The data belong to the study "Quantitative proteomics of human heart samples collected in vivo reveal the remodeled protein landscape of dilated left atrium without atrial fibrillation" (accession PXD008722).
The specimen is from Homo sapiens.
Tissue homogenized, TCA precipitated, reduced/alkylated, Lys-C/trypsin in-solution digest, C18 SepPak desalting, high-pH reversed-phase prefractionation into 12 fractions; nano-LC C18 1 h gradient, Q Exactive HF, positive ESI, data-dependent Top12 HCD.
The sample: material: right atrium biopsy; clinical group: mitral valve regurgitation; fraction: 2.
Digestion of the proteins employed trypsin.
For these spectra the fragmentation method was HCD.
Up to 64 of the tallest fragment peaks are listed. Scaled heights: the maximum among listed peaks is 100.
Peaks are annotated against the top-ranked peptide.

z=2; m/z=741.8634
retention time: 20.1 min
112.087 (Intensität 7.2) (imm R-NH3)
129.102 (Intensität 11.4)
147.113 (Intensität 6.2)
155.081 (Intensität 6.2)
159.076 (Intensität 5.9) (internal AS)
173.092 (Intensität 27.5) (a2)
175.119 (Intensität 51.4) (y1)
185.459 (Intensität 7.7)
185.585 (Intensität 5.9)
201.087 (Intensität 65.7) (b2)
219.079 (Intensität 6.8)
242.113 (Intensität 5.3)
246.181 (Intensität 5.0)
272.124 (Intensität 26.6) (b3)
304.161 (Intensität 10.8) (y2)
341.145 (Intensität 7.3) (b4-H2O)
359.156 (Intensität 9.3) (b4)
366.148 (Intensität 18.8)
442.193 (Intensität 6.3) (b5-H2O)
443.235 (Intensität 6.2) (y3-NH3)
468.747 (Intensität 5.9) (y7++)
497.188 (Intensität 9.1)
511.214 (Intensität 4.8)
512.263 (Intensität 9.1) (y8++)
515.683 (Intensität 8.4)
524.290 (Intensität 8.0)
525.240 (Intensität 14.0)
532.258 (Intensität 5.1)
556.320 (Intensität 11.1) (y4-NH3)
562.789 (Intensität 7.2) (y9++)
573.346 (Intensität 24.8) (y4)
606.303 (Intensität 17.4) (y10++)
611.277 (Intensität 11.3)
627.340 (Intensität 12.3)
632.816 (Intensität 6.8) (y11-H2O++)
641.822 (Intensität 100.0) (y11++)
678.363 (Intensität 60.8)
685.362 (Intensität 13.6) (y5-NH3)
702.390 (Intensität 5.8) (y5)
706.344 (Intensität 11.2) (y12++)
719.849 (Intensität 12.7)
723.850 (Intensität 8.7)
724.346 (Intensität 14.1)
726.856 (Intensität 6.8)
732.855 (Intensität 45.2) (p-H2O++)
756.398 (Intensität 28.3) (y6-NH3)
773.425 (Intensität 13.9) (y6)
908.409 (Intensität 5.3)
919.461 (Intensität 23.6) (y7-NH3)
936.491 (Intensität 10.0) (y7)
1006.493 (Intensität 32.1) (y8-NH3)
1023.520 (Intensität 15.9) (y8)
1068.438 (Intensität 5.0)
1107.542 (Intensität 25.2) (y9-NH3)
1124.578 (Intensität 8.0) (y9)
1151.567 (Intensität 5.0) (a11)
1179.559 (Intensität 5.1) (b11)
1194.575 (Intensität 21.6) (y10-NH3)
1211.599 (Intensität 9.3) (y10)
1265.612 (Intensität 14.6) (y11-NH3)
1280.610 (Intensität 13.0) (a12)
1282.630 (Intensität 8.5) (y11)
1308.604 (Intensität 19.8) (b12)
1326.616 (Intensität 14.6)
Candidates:
1) AEASTSYAELRER	very high
PTMs: none
Mass error: +0.8 ppm
Explained intensity: 73%
Bonds covered: 11 of 12
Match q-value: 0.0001
Source protein: Titin (TTN, Q8WZ42)
Residues: 33096-33108
Protein's organism: Homo sapiens
Observed mass: 1481.712 Da
Residues the ladder does not order: L10-R11